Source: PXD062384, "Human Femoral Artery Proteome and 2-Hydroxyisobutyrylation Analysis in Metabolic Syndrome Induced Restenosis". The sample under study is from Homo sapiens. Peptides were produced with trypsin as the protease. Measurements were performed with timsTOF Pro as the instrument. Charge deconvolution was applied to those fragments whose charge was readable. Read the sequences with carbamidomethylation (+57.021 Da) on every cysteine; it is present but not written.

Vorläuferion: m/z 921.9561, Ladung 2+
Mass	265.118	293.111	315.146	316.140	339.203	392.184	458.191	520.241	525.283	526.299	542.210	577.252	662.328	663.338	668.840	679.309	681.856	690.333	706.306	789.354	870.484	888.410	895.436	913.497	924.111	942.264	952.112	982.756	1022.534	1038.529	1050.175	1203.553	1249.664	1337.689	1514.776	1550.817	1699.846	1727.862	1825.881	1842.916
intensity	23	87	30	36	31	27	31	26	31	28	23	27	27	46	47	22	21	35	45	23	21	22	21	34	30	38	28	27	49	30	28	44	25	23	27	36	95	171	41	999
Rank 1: unknown
Measured neutral mass: 1841.898 Da